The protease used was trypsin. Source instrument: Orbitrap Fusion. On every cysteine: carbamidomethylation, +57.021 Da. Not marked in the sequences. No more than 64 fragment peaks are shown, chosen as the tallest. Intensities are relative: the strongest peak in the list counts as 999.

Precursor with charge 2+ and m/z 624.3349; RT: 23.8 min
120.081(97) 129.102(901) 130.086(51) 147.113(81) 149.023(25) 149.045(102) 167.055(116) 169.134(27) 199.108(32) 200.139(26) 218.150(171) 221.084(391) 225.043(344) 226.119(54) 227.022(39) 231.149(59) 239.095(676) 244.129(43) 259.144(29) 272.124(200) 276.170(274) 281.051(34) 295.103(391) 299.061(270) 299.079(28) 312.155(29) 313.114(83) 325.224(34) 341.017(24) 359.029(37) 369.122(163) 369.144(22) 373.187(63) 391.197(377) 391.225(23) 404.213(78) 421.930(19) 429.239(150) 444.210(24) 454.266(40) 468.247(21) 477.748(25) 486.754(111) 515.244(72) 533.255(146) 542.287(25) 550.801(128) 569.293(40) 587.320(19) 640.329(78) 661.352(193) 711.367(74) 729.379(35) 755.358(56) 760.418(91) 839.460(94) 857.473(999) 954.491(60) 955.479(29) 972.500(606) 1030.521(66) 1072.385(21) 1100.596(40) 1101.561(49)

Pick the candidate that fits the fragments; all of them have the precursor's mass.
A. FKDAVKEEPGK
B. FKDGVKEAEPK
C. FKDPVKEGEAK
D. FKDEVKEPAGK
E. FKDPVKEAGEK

Option C. The counts of b and y ions that match are 10 for A, 10 for B, 17 for C, 10 for D and 15 for E.

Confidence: 0.99
Peak labels:
120.081 → immonium F
129.102 → y1-H2O
130.086 → y1-NH3
147.113 → y1
200.139 → y2-H2O
218.150 → y2
244.129 → internal KD
259.144 → b2-NH3
276.170 → b2
312.155 → internal DPV
325.224 → internal PVK
373.187 → b3-H2O
391.197 → b3
404.213 → y4
429.239 → y8^2
444.210 → internal KEGE
454.266 → internal PVKE
477.748 → y9-H2O^2
486.754 → y9^2
515.244 → y5-H2O
533.255 → y5
550.801 → y10^2
587.320 → b5
640.329 → internal PVKEGE
661.352 → y6
760.418 → y7
839.460 → y8-H2O
857.473 → y8
954.491 → y9-H2O
955.479 → y9-NH3
972.500 → y9
1030.521 → b9
1100.596 → y10
1101.561 → b10